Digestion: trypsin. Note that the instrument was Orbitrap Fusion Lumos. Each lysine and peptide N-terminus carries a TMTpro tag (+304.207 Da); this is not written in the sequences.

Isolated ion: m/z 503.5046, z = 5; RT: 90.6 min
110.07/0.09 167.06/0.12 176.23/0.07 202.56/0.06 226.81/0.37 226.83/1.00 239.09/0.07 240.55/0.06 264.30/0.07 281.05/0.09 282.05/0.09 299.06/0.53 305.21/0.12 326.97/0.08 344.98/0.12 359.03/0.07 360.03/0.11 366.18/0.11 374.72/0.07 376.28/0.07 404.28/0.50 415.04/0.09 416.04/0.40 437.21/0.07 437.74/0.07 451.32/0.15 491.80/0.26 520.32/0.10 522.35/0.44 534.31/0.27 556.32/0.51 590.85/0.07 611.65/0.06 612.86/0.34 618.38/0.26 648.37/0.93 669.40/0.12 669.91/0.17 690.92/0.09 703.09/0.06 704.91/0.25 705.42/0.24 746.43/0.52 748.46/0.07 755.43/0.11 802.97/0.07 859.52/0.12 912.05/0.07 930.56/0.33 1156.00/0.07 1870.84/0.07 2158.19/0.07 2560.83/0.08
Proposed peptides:
1. VVDQLAHIDLTLAQAVAK [99%]
PTMs: only the fixed ones
Chemical formula: C101[13C]14H195N25[15N]4O32
Calculated monoisotopic mass: 2512.4874 Da
Precursor error: -0.3 ppm
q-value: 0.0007
Order not fixed by the main ion series: V2-D3, L12-V16
Explained peaks: 451.32 is y1; 522.35 is y2; 404.28 is b1; 618.38 is b3; 746.43 is b4; 859.52 is b5; 930.56 is b6; 534.31 is b7(2+); 590.85 is b8(2+); 648.37 is b9(2+); 704.91 is b10(2+); 755.43 is b11(2+); 802.97 is b12-H2O(2+); 376.28 is a1; 366.18 is HID internal; 437.21 is AHID internal; 110.07 is imm. H; 305.21 is intact tag